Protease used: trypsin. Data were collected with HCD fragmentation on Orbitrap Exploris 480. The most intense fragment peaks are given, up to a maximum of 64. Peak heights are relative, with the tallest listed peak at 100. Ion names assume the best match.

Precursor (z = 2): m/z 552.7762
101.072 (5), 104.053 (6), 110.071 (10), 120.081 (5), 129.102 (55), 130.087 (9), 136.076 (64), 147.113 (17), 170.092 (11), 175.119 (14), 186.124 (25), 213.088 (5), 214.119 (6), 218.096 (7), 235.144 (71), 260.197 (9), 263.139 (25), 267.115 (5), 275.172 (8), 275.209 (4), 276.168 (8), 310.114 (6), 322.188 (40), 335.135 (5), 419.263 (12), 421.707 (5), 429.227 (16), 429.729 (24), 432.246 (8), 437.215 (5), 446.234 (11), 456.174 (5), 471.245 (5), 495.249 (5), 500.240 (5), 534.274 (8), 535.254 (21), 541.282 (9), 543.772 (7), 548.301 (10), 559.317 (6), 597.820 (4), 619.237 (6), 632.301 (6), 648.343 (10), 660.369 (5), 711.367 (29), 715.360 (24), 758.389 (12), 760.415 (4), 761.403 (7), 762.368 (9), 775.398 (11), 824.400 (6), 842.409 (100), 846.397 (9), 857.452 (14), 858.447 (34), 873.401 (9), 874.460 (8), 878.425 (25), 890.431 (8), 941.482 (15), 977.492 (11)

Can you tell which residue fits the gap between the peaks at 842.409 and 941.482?
Delta = 99.073; match: valine (V) (residue mass 99.068).

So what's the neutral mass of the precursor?
Evaluating 2 × (m/z − 1.00728) gives 1103.538 Da.

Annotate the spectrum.
y1 +K (147.113), y2 +K (275.209), y4 +GS (419.263), y5 +E (548.301), y6 +Y (711.367), y7 +M (842.409), y7^2 (421.707), y8 +V (941.482), y8^2 (471.245), b2 +YV (263.139), y1-H2O (129.102), y1-NH3 (130.087), y7-H2O (824.400), a2 (235.144), prec-H2O^2 (543.772), imm. M (104.053), imm. Y (136.076)

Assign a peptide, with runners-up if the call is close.
YVMYEGSKK
Estimated confidence: very high, 99%
Probably mixed in: ETVDTLGNQK [z=2] - y2 (275.172), y4 (446.234), y5 (559.317), y6 (660.369), y7 (775.398), y8 (874.460)